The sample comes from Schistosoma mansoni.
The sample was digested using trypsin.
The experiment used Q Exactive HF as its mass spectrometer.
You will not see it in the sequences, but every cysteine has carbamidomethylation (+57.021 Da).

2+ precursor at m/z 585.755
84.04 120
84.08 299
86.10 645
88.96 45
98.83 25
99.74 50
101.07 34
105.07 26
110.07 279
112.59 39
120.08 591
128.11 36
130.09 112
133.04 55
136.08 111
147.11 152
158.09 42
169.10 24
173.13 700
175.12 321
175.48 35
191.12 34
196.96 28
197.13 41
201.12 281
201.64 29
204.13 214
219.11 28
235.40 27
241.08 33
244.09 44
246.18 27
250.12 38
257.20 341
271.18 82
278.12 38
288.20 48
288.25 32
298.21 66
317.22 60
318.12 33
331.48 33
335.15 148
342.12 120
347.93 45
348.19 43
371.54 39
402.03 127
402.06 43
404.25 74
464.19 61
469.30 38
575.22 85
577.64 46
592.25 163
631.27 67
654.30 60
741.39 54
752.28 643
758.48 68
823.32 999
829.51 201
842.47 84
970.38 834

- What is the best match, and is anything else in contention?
  SLFACQECR [firm]

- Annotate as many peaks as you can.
  - immonium E-H2O, 84.04
- immonium L/I, 86.10
- immonium Q, 101.07
- immonium F, 120.08
- immonium C(cam), 133.04
- y1-NH3, 158.09
- a2, 173.13
- y1, 175.12
- int. FA-CO, 191.12
- b2, 201.12
- int. FA, 219.11
- y2-NH3, 318.12
- y2, 335.15
- b3, 348.19
- y3, 464.19
- y4-NH3, 575.22
- y4, 592.25
- y5, 752.28
- y6, 823.32
- y7, 970.38

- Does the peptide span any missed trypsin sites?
  The peptide contains none.

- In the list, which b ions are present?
  b2 and b3.

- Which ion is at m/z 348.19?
  The peak at m/z 348.19 comes from b3, that is, the first 3 residues (SLF), charge 1+.